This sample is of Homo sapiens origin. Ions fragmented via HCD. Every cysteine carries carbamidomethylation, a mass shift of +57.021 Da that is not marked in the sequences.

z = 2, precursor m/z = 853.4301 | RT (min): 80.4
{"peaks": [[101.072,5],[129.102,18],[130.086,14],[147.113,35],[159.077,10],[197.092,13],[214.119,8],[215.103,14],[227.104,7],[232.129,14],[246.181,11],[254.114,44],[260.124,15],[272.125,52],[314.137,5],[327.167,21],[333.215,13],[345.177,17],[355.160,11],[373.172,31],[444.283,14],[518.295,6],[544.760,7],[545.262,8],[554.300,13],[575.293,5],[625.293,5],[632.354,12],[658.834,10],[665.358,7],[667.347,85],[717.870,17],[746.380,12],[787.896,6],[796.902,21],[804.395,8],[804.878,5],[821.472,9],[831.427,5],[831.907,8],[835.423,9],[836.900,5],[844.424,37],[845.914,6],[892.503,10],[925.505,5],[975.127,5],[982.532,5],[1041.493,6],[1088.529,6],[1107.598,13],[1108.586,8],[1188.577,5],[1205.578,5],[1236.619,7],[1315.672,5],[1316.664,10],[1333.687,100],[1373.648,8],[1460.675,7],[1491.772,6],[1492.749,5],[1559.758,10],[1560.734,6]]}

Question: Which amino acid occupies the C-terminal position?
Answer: Residue: lysine (K).

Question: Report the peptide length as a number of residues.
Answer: A total of 16 residues.

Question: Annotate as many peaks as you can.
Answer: Q immonium = 101.07, y(1)-H2O = 129.10, y(1)-NH3 = 130.09, y(1) = 147.11, TG internal = 159.08, b(2)-H2O = 197.09, b(2) = 215.10, PE internal = 227.10, y(2) = 246.18, b(3)-H2O = 254.11, TGT internal = 260.12, b(3) = 272.13, PES internal = 314.14, y(3) = 333.22, a(4) = 345.18, b(4)-H2O = 355.16, b(4) = 373.17, y(5) = 518.30, y(10)(2+) = 554.30, y(12)-NH3(2+) = 658.83, y(6) = 665.36, y(12)(2+) = 667.35, y(13)(2+) = 717.87, y(14)(2+) = 746.38, y(15)-H2O(2+) = 787.90, y(15)(2+) = 796.90, y(7) = 821.47, precursor-H2O(2+) = 844.42, y(8) = 892.50, b(10) = 1041.49, y(10) = 1107.60, b(11) = 1188.58, y(11) = 1236.62, y(12)-H2O = 1315.67, y(12)-NH3 = 1316.66, y(12) = 1333.69, b(13) = 1373.65, b(14) = 1460.68, y(14) = 1491.77, b(15) = 1559.76

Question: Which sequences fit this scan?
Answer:
* [Acetyl]-ATGTPESQARFGQSVK 99%

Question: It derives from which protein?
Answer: BLOC-1-related complex subunit 7 (BORCS7, Q96B45), residues 3 to 18.

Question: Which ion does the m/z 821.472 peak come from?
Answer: m/z 821.472, ion y(7), the last 7 residues (RFGQSVK), charge 1+.

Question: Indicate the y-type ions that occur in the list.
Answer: y1, y2, y3, y5, y6, y7, y8, y10, y11, y12, y13, y14 and y15.

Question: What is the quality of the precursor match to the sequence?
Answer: Computed m/z 853.4288, giving +1.5 ppm error.